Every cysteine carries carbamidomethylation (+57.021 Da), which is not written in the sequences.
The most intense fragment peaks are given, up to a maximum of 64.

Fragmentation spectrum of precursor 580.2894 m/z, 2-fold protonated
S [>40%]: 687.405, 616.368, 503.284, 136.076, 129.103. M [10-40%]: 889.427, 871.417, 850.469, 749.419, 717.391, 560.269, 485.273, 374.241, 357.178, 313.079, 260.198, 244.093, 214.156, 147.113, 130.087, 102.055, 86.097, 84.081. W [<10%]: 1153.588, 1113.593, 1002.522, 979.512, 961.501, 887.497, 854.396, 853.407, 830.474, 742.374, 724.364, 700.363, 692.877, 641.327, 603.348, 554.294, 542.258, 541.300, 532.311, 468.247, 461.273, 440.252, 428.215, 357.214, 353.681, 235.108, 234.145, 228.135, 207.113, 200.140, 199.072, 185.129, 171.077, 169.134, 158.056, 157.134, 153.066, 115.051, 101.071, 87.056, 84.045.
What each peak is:
  84.081 imm(K-NH3)
  86.097 imm(L/I)
  87.056 imm(N)
  129.103 y1-H2O
  130.087 y1-NH3
  147.113 y1
  234.145 y2
  244.093 a2
  461.273 y4
  532.311 y5
  603.348 y6
  700.363 y7-NH3
  717.391 y7
  830.474 y8
  887.497 y9
  1002.522 y10
Potential peptides:
1. [Acetyl]-NN[Deamidated]GINAANLSK selected as M+1 | fair, 80%
2. [Acetyl]-N[Deamidated]N[Deamidated]GINAANLSK | speculative, 5%
A deamidated peptide is hard to tell from a heavier isotope of the unmodified one.

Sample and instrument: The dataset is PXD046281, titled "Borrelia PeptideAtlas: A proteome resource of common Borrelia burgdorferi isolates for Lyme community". Taxonomy: Borreliella burgdorferi. Recorded for this sample: run type: fraction series; strain: B31-5A4; extract: total proteome, high pH reversed-phase fractionation; fraction: fraction 12.